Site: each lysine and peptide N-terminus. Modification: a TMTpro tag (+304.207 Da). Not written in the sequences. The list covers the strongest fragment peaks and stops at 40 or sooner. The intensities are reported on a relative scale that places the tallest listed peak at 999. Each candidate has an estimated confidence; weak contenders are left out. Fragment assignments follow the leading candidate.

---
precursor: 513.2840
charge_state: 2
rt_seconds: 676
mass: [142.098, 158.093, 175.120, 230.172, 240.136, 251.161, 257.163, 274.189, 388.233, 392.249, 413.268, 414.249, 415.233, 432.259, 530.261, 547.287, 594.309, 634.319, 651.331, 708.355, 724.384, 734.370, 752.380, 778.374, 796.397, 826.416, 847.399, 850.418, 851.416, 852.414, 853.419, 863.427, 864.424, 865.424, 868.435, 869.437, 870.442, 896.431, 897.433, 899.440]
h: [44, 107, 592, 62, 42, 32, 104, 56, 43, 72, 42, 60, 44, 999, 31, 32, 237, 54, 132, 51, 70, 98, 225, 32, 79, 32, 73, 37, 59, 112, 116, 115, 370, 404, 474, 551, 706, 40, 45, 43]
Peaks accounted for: y1-NH3 at 158.09; y1 at 175.12; y2-NH3 at 257.16; y2 at 274.19; b1 at 392.25; y4-H2O at 414.25; y4-NH3 at 415.23; y4 at 432.26; y5-NH3 at 530.26; y5 at 547.29; b3 at 594.31; y6 at 634.32; b4 at 651.33; a5 at 724.38; b5-H2O at 734.37; b5 at 752.38
Candidate: SSDGTVR, confident, 99%
Modifications: only the fixed ones
Chemical formula: C35[13C]7H73N11[15N]2O16
Calculated monoisotopic mass: 1024.5474 Da
Error: +5.9 ppm
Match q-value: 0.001
Protein match: Magnesium-dependent phosphatase 1 (Mdp1, Q9D967)
Location: 32-38
Organism: Mus musculus
Observed mass: 1024.553 Da

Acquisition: Species: Mus musculus. Experimental condition: run type: fraction series; material: hippocampus; fraction: 20. Cleavage enzyme: trypsin. Fragmentation was carried out by HCD, with Orbitrap Exploris 480 as the instrument.